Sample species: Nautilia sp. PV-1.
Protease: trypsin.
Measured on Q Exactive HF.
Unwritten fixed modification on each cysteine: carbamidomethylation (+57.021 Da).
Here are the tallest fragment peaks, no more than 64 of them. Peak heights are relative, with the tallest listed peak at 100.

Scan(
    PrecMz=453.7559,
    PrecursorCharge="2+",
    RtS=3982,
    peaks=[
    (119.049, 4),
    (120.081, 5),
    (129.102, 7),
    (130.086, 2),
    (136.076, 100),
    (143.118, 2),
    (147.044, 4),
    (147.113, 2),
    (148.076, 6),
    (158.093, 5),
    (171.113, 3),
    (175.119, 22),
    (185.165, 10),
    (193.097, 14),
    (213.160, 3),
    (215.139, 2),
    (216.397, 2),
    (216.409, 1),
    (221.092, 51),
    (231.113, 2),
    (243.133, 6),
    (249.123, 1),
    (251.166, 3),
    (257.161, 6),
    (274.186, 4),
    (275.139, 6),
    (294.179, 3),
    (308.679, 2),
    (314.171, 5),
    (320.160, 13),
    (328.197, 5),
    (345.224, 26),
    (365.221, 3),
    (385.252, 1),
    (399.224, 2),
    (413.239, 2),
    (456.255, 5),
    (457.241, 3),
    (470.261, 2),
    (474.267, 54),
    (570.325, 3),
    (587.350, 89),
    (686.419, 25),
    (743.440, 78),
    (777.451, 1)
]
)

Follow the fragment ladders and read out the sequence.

Given a precursor m/z of 453.7559 and a charge of 2+, the neutral mass equals 905.497 Da.

The y ladder begins at 19.018 (water plus a proton) and is read from the C-terminus:
y1 175.119: +156.101 = R
y2 274.186: +99.067 = V
y3 345.224: +71.038 = A
y4 474.267: +129.043 = E
y5 587.350: +113.083 = L/I
y6 686.419: +99.069 = V
y7 743.440: +57.021 = G
Difference between MH+ and the last y ion: 163.06 = Y

b ions in order from the N-terminus, measured from a proton (1.007):
b2 221.092: +220.085 = a gap consistent with G + Y
b3 320.160: +99.068 = V

The spectrum is assigned to YGVIEAVR, calculated mass 905.497 Da. The ladders do not distinguish L from I.

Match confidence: very strong, 99%
Annotation: Imm-Y (136.076); internal-AV-CO (143.118); y(1)-NH3 (158.093); internal-AV (171.113); y(1) (175.119); internal-VI-CO (185.165); a(2) (193.097); internal-VI (213.160); internal-IE-CO (215.139); b(2) (221.092); internal-IE (243.133); y(2)-NH3 (257.161); y(2) (274.186); y(5)++ (294.179); internal-IEA (314.171); b(3) (320.160); y(3)-NH3 (328.197); y(3) (345.224); internal-GVIE (399.224); internal-VIEA (413.239); y(4)-H2O (456.255); y(4)-NH3 (457.241); y(4) (474.267); y(5)-NH3 (570.325); y(5) (587.350); y(6) (686.419); y(7) (743.440)